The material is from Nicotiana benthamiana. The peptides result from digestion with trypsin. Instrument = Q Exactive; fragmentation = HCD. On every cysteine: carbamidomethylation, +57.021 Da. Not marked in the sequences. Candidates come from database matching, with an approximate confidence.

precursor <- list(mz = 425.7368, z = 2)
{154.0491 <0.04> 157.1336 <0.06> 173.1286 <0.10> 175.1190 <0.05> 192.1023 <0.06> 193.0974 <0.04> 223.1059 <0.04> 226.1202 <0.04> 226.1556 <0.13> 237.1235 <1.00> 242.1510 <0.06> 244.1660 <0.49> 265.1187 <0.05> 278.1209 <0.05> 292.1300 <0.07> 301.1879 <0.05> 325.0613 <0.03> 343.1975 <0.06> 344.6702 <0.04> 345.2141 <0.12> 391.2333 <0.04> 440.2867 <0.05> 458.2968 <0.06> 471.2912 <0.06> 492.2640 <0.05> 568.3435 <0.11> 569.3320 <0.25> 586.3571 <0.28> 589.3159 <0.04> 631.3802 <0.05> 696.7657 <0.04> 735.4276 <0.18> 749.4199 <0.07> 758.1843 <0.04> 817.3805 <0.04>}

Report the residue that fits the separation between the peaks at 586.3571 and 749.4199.
The residue mass of tyrosine (Y) is 163.0633, which matches the gap of 163.0628.

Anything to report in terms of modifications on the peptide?
No, nothing to report.

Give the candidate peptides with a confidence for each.
1. TYQLTPK, 99%

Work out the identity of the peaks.
y2-H2O: 226.1556
a2: 237.1235
internal-QL: 242.1510
y2: 244.1660
b2: 265.1187
internal-YQ: 292.1300
internal-QLT: 343.1975
y3: 345.2141
y4-H2O: 440.2867
y4: 458.2968
y5-H2O: 568.3435
y5-NH3: 569.3320
y5: 586.3571
y6: 749.4199

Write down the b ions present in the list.
b2.